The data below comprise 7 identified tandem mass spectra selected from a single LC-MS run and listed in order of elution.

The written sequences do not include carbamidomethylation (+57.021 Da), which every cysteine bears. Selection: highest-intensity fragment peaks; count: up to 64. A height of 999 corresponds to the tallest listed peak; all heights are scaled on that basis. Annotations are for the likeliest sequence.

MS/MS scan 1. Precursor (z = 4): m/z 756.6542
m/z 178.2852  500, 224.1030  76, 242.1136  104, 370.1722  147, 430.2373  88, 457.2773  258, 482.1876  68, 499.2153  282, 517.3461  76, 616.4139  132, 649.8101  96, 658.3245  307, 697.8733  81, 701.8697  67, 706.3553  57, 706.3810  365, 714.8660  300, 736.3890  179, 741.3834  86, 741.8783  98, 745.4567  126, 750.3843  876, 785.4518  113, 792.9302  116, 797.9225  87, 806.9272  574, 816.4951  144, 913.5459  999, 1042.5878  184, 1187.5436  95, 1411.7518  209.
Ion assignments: 517.3461 [y4+] | 616.4139 [y5+ +V] | 745.4567 [y6+ +E] | 816.4951 [y7+ +A] | 913.5459 [y8+ +P] | 457.2773 [y8++] | 1042.5878 [y9+ +E] | 1411.7518 [y13+] | 706.3810 [y13++] | 658.3245 [b12++] | 714.8660 [b13++ +L] | 750.3843 [b14++ +A] | 806.9272 [b15++ +L] | 697.8733 [y13-NH3++] | 649.8101 [b12-NH3++] | 706.3553 [b13-NH3++] | 741.3834 [b14-H2O++] | 741.8783 [b14-NH3++] | 797.9225 [b15-H2O++] | 224.1030 [int. PGS-H2O] | 242.1136 [int. PGS] | 370.1722 [int. PGSQ] | 499.2153 [int. PGSQE]
Sequence: KLGNTRPCTTADLALPGSQEPAEVTLRK (prob. 90%)
Elemental formula: C128H219N39O43S | Calculated mass: 3022.5870 Da | Share of listed intensity explained: 82% | Backbone bonds with an ion: 10 of 27 | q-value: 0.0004 | From protein: Anaerobic glycerol-3-phosphate dehydrogenase subunit A (glpA, P0A9C1)

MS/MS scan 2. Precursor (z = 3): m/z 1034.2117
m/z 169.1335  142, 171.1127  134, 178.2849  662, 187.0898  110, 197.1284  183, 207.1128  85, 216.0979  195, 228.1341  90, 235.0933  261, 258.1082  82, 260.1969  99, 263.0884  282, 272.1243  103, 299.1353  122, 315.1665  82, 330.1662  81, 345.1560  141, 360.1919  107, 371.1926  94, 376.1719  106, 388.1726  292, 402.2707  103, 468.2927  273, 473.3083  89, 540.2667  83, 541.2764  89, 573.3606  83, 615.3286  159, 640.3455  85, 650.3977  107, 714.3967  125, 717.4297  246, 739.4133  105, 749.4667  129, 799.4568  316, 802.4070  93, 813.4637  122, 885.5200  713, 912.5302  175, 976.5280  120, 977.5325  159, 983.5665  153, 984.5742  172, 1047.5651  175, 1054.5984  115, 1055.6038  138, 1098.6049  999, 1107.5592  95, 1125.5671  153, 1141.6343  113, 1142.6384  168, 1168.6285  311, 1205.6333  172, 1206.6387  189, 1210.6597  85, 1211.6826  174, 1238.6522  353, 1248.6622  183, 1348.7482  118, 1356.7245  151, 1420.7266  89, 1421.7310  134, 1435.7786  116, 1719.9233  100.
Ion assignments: 260.1969 [y2+ +LK] | 573.3606 [y5+ +LAE] | 799.4568 [y7+ +PE] | 1098.6049 [y10+ +PTT] | 1211.6826 [y11+ +I] | 1348.7482 [y12+ +H] | 1435.7786 [y13+ +S] | 1719.9233 [y16+ +GQV] | 1168.6285 [y22++] | 345.1560 [b3-H2O+] | 207.1128 [a2+] | 228.1341 [int. VAG] | 315.1665 [int. QVS] | 360.1919 [int. PVY] | 540.2667 [int. PELAE]
Sequence: FSQTSTLPVYSVAGQVSHIPTTPELAELK (prob. 90%)
Elemental formula: C140H222N34O45 | Calculated mass: 3099.6128 Da | Share of listed intensity explained: 26% | Backbone bonds with an ion: 9 of 28 | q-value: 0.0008 | From protein: tRNA 5-methylaminomethyl-2-thiouridine biosynthesis bifunctional protein MnmC (mnmC, P77182)

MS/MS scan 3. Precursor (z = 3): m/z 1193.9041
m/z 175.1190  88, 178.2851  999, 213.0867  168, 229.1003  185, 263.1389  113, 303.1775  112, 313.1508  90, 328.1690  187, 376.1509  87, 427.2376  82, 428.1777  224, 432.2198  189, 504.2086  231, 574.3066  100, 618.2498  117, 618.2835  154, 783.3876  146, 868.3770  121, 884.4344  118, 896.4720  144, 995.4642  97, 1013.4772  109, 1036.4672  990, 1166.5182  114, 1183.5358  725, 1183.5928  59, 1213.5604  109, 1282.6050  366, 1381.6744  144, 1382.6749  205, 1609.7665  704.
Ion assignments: 175.1190 [y1+ +R] | 303.1775 [y2+ +Q] | 432.2198 [y3+ +E] | 618.2835 [y5+ +AD] | 868.3770 [y7+ +SY] | 1036.4672 [y9+ +PA] | 1183.5358 [y10+ +F] | 1282.6050 [y11+ +V] | 1381.6744 [y12+ +V] | 1609.7665 [y14+ +PM] | 884.4344 [b8+] | 1013.4772 [b9+ +E] | 1166.5182 [y10-NH3+] | 213.0867 [b2-H2O+] | 995.4642 [b9-H2O+] | 229.1003 [int. PM] | 313.1508 [int. PSQ] | 328.1690 [int. PMV] | 376.1509 [int. PDY] | 427.2376 [int. PMVV] | 428.1777 [int. PSQD] | 504.2086 [int. PDYQ] | 574.3066 [int. PMVVF] | 1382.6749 [y12+ isotope]
Sequence: TEPSQDLLELVQNPDYQPMVVFPASYADEQR (prob. 90%)
Elemental formula: C158H239N39O54S | Calculated mass: 3578.6875 Da | Share of listed intensity explained: 77% | Backbone bonds with an ion: 12 of 30 | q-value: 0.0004 | From protein: tRNA-uridine aminocarboxypropyltransferase (tapT, Q47319)

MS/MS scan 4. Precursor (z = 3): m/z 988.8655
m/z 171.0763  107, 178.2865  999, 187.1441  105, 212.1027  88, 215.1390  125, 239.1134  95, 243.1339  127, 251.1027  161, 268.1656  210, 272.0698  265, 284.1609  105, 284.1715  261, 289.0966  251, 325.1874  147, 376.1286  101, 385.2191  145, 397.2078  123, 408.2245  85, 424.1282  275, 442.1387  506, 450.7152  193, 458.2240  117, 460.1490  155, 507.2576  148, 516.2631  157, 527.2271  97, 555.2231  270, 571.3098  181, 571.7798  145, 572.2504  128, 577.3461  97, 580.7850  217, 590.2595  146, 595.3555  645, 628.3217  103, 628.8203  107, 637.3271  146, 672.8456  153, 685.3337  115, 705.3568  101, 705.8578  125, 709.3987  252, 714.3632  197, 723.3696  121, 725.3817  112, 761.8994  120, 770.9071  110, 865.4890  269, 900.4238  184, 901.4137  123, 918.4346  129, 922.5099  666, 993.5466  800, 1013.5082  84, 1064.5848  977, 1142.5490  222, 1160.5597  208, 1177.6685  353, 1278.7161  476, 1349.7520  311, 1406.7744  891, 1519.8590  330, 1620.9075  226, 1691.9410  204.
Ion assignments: 284.1715 [y2+ +HK] | 385.2191 [y3+ +T] | 595.3555 [y5+ +PL] | 709.3987 [y6+ +N] | 865.4890 [y8+ +GV] | 922.5099 [y9+ +G] | 993.5466 [y10+ +A] | 1064.5848 [y11+ +A] | 1177.6685 [y12+ +L] | 1278.7161 [y13+ +T] | 1349.7520 [y14+ +A] | 1406.7744 [y15+ +G] | 1519.8590 [y16+ +L] | 1620.9075 [y17+ +T] | 1691.9410 [y18+ +A] | 289.0966 [b2+ +QC] | 376.1286 [b3+ +S] | 590.2595 [b5+ +TL] | 918.4346 [b8+ +LNT] | 1160.5597 [b10+ +IE] | 577.3461 [y5-H2O+] | 272.0698 [b2-NH3+] | 460.1490 [b4-NH3+] | 572.2504 [b5-H2O+] | 685.3337 [b6-H2O+] | 900.4238 [b8-H2O+] | 901.4137 [b8-NH3+] | 1013.5082 [b9-H2O+] | 1142.5490 [b10-H2O+] | 187.1441 [int. TL-CO] | 212.1027 [int. NP] | 215.1390 [int. TL] | 239.1134 [int. TH] | 243.1339 [int. IE] | 325.1874 [int. NPL] | 458.2240 [int. NTIE]
Sequence: QCSTLLNTIELATLGATLAAGGVNPLTHK (prob. 99%)
Elemental formula: C128H218N36O42S | Calculated mass: 2963.5750 Da | Share of listed intensity explained: 65% | Backbone bonds with an ion: 20 of 28 | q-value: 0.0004 | From protein: Glutaminase 1 (glsA1, P77454)

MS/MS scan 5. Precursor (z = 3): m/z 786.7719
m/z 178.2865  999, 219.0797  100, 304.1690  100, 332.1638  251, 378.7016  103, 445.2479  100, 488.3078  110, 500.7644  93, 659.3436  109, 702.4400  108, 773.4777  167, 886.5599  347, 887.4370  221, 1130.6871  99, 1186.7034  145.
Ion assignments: 488.3078 [y4+] | 702.4400 [y6+ +TI] | 773.4777 [y7+ +A] | 886.5599 [y8+ +I] | 1186.7034 [y12+] | 219.0797 [b2+ +M(+15.99)A] | 332.1638 [b3+ +L] | 445.2479 [b4+ +I] | 659.3436 [b6+ +VD] | 887.4370 [b8+ +PM] | 304.1690 [a3+]
Sequence: M(+15.99)ALIVDPMLATGGSVIATIDLLK (prob. 90%)
Elemental formula: C105H184N24O32S2 | Calculated mass: 2357.2950 Da | Share of listed intensity explained: 58% | Backbone bonds with an ion: 10 of 22 | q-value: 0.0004 | From protein: Uracil phosphoribosyltransferase (upp, P0A8F2)

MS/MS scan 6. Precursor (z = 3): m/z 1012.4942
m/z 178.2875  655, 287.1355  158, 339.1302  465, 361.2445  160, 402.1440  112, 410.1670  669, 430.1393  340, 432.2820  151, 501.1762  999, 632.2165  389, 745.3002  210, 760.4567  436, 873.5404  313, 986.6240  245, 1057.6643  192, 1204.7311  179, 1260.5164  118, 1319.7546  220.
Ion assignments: 361.2445 [y3+ +TLK] | 432.2820 [y4+ +A] | 760.4567 [y7+ +SQI] | 873.5404 [y8+ +I] | 986.6240 [y9+ +L] | 1057.6643 [y10+ +A] | 1204.7311 [y11+ +F] | 1319.7546 [y12+ +D] | 430.1393 [b4+] | 501.1762 [b5+ +A] | 632.2165 [b6+ +M] | 745.3002 [b7+ +L] | 1260.5164 [b12+] | 402.1440 [a4+]
Sequence: (-17.03)-QTGCAMLCAANVQEAQDFALISQIATLK (prob. 90%)
Elemental formula: C129H211N35O43S3 | Calculated mass: 3034.4562 Da | Share of listed intensity explained: 68% | Backbone bonds with an ion: 13 of 27 | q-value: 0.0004 | From protein: Probable pyruvate-flavodoxin oxidoreductase (ydbK, P52647)

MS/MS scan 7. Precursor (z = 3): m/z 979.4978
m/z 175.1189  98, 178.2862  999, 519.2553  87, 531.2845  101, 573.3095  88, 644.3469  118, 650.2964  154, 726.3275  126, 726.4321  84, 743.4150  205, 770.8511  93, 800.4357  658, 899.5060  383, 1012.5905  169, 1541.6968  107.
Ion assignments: 175.1189 [y1+ +R] | 573.3095 [y6+] | 644.3469 [y7+ +A] | 743.4150 [y8+ +V] | 800.4357 [y9+ +G] | 899.5060 [y10+ +V] | 1012.5905 [y11+ +I] | 519.2553 [b6+] | 650.2964 [b7+ +M]
Sequence: VGSGAFMPTYELSEALAEAIVGVANGAGVR (prob. 90%)
Elemental formula: C129H206N34O42S | Calculated mass: 2935.4750 Da | Share of listed intensity explained: 56% | Backbone bonds with an ion: 9 of 29 | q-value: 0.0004 | From protein: Thymidine phosphorylase (deoA, Q8XB35)

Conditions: Sample from Escherichia coli. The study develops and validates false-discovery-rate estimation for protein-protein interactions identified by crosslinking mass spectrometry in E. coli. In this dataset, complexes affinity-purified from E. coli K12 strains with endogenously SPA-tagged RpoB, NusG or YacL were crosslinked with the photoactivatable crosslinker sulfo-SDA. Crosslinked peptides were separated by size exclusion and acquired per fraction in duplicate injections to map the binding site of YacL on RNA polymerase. Sample details: run type: fraction series; strain: K12; material: affinity pull-down eluate from cell lysate; genotype: SPA-tagged nusG; treatment: anti-FLAG pull-down, bait NusG; extract: sulfo-SDA crosslinked tryptic peptides, peptide size exclusion fraction; fraction: SEC fraction 06. Digestion protease: trypsin. The data come from Orbitrap Fusion Lumos.